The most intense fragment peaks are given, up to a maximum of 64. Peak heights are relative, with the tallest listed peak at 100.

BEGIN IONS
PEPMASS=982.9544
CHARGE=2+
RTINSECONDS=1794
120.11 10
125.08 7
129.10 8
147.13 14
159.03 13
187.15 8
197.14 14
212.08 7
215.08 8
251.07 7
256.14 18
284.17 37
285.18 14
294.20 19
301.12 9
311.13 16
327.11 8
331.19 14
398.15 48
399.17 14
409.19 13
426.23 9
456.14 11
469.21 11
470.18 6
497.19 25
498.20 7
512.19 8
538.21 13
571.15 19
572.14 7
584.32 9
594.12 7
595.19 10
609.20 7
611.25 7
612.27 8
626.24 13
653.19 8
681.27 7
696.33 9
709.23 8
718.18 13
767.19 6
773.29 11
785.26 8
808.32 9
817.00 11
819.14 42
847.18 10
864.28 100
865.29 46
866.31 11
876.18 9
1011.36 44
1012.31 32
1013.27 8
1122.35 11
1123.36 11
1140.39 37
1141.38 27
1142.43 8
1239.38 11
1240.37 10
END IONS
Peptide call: ITNPWNVEFPNDEDFK
Match confidence: confident, 99%
PTMs: none | Chemical formula: C90H125N21O29 | Error: -0.5 ppm | Explained intensity: 65% | Bonds covered: 13 of 15 | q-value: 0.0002 | Neutral mass: 1963.894 Da | Residues whose order the peaks leave open: I1-T2, E13-D14
Fragment annotation: 147.13 -> y1 +K | 294.20 -> y2 +F | 538.21 -> y4 +ED | 653.19 -> y5 +D | 767.19 -> y6 +N | 864.28 -> y7 +P | 1011.36 -> y8 +F | 1140.39 -> y9 +E | 1239.38 -> y10 +V | 819.14 -> y13(2+) +PWN | 215.08 -> b2 +IT | 426.23 -> b4 +NP | 612.27 -> b5 +W | 129.10 -> y1-H2O | 497.19 -> y8-H2O(2+) | 611.25 -> y10-H2O(2+) | 197.14 -> b2-H2O | 311.13 -> b3-H2O | 594.12 -> b5-H2O | 595.19 -> b5-NH3 | 709.23 -> b6-NH3 | 808.32 -> b7-NH3 | 187.15 -> a2 | 301.12 -> a3 | 398.15 -> a4 | 584.32 -> a5 | 409.19 -> y3 or b4-NH3 | 120.11 -> immonium F | 159.03 -> immonium W | 865.29 -> y7 isotope | 1012.31 -> y8 isotope | 1141.38 -> y9 isotope | 1240.37 -> y10 isotope

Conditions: Organisms in this study: Drosophila melanogaster and Homo sapiens. Proteins were digested with trypsin. The instrument used was Orbitrap Fusion. Fragment tolerance: 0.5 m/z.